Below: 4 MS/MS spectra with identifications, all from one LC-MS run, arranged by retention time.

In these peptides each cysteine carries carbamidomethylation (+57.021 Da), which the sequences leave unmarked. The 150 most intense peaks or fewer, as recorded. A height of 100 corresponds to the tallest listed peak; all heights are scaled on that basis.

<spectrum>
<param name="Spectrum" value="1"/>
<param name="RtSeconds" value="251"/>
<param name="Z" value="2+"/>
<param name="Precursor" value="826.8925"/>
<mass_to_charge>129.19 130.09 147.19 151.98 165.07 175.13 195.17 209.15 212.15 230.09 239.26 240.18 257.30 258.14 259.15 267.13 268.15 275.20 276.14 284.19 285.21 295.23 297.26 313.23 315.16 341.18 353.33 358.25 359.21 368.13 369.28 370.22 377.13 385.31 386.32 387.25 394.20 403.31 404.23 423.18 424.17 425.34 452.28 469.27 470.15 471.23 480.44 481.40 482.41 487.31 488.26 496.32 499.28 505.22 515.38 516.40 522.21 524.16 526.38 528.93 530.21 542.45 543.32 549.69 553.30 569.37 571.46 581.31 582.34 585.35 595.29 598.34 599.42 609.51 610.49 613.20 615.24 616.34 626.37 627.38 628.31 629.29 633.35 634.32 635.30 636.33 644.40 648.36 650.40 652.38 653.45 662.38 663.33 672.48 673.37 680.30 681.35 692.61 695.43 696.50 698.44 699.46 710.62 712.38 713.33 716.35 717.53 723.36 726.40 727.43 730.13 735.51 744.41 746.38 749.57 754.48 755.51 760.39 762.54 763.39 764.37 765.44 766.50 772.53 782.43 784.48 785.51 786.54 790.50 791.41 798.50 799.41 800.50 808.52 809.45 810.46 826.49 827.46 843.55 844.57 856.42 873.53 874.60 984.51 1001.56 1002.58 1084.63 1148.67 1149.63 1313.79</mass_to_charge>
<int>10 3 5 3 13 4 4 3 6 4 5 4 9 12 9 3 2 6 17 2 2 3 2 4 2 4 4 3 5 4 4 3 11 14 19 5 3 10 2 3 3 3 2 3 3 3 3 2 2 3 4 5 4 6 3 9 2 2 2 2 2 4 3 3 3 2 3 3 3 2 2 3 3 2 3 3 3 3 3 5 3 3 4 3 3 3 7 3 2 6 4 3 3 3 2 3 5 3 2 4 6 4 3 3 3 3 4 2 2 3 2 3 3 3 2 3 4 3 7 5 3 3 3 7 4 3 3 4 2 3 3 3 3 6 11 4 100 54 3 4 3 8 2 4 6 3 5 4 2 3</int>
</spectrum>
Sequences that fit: {"M[+15.9949]QTQM[+15.9949]QTQQIQQK": "99%"}
Assignments: 129.19 (y1-H2O), 147.19 (y1), 257.30 (y2-H2O), 258.14 (b2-H2O), 275.20 (y2), 276.14 (b2), 359.21 (b3-H2O), 377.13 (b3), 385.31 (y3-H2O), 403.31 (y3), 404.23 (y3 iso1), 487.31 (b4-H2O), 488.26 (b4-NH3), 499.28 (y4-NH3), 505.22 (b4), 516.40 (y4), 626.37 (y5-H2O), 627.38 (y5-NH3), 628.31 (y5-NH3 iso1), 635.30 (b5-NH3), 644.40 (y5), 652.38 (b5), 772.53 (y6), 873.53 (y7), 874.60 (y7 iso1), 984.51 (y8-NH3), 1001.56 (y8), 1002.58 (y8 iso1), 1148.67 (y9), 1149.63 (y9 iso1)

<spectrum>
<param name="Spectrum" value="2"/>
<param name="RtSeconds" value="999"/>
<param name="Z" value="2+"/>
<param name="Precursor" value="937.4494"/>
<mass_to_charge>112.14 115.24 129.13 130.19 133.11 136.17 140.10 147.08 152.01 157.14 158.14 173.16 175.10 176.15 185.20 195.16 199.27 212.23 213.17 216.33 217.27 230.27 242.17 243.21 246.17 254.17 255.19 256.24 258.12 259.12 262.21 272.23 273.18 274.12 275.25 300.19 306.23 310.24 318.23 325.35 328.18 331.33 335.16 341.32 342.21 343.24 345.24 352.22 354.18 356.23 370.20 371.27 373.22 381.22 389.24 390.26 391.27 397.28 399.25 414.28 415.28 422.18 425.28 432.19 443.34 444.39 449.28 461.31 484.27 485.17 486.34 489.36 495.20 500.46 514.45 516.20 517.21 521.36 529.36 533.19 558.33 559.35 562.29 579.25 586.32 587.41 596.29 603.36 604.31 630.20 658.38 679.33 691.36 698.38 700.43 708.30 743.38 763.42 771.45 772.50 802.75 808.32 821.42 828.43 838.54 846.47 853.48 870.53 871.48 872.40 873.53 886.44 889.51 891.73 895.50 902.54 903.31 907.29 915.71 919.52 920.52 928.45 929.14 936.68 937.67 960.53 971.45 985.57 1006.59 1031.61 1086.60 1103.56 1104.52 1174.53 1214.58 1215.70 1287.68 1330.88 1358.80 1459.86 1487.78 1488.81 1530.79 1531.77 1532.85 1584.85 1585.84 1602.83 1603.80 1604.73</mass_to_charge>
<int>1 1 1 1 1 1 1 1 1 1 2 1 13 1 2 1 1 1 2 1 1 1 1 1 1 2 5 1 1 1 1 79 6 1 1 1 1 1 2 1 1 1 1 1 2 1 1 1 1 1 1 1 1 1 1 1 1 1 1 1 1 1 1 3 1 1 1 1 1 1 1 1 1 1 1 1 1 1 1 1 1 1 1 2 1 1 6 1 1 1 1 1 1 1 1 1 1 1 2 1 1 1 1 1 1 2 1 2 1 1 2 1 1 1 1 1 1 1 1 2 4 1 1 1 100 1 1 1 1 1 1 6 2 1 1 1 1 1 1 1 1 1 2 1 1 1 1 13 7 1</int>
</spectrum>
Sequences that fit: {"ATSEQSERVDALAEDPR": "90%"}
Assignments: 158.14 (y1-NH3), 175.10 (y1), 254.17 (y2-H2O), 255.19 (y2-NH3), 272.23 (y2), 771.45 (y7), 772.50 (y7 iso1), 1103.56 (b10), 1104.52 (b10 iso1), 1602.83 (b15), 1603.80 (b15 iso1)

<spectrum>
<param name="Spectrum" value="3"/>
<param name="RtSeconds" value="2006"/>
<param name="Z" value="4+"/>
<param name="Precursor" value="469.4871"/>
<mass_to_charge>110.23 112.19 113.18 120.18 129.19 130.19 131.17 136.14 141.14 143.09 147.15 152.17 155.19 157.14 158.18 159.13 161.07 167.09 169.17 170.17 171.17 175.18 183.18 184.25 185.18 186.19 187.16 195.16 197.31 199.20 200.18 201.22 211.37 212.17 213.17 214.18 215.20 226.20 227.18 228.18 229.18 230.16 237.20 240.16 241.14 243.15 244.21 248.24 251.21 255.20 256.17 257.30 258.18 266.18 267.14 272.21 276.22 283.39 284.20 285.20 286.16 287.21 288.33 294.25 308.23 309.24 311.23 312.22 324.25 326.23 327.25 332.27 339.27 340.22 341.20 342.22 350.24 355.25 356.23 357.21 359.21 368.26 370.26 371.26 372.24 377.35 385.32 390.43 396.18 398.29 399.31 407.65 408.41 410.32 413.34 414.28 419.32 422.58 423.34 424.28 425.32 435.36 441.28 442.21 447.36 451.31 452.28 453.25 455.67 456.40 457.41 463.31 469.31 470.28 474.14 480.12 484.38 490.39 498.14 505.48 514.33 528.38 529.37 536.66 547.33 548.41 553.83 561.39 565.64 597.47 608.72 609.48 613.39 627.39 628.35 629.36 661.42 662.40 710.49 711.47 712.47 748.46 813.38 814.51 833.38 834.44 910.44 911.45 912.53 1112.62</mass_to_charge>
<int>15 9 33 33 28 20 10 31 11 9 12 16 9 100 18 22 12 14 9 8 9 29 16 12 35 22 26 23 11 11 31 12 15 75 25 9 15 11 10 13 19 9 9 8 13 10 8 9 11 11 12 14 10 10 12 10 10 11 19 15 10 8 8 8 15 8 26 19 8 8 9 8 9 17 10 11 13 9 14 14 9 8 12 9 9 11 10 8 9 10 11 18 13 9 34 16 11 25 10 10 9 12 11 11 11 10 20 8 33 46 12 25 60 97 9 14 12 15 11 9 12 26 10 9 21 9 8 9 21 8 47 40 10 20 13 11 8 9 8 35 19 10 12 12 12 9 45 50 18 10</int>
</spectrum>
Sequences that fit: {"ALGTIGHIGCFSFHETK": "99%"}
Assignments: 120.18 (F immonium), 147.15 (y1), 157.14 (a2), 185.18 (b2), 248.24 (y2), 377.35 (y3), 456.40 (b5), 457.41 (b5 iso1), 514.33 (y4), 528.38 (y8^2+), 613.39 (y10^2+), 661.42 (y5), 710.49 (y12^2+), 748.46 (y6), 814.51 (b15^2+), 1112.62 (y9)

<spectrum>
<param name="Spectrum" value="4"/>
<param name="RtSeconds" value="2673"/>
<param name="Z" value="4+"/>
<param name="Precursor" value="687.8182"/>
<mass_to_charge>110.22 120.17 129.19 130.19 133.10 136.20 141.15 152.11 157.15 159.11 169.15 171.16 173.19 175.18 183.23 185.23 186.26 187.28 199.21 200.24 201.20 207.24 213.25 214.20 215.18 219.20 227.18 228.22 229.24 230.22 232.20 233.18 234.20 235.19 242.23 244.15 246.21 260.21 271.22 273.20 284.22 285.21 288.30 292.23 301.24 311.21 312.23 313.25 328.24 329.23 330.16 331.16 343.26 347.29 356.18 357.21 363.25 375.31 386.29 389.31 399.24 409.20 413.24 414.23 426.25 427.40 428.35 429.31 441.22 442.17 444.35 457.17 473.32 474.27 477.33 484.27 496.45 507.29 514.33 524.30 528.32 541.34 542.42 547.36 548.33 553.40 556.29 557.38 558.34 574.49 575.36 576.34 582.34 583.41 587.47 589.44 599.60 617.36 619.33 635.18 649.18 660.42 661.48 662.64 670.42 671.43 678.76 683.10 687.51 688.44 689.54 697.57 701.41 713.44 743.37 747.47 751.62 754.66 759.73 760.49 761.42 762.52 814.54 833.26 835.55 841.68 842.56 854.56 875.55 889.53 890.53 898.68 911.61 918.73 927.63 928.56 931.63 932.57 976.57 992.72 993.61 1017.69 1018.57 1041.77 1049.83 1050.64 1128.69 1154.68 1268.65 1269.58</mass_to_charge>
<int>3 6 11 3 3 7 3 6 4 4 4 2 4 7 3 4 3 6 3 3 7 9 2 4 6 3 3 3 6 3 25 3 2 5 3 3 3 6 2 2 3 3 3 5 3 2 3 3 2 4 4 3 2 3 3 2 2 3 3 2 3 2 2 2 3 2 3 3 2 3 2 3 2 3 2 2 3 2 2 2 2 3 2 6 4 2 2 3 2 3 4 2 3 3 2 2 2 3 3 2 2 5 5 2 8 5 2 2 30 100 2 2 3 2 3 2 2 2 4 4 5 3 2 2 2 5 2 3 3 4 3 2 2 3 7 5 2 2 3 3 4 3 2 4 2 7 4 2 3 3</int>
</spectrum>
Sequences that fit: {"CVSFGVNMGDYHLNHQQGETWLR": "99%"}
Assignments: 110.22 (H immonium), 120.17 (F immonium), 133.10 (a1), 136.20 (Y immonium), 159.11 (W immonium), 175.18 (y1), 232.20 (a2), 260.21 (b2), 288.30 (y2), 347.29 (b3), 474.27 (y3), 575.36 (y4), 761.42 (y6), 762.52 (y6 iso1), 841.68 (y13^2+), 889.53 (y7), 927.63 (y15^2+), 1017.69 (y8), 1018.57 (y8 iso1), 1154.68 (y9), 1268.65 (y10), 1269.58 (y10 iso1)

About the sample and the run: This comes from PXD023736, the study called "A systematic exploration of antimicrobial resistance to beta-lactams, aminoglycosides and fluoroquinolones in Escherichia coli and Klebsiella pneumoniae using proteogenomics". Sample organism: Escherichia coli. Cleaved with trypsin. Which instrument and fragmentation? Orbitrap Fusion Lumos and HCD. Expect fragment mass errors of up to 0.5 m/z.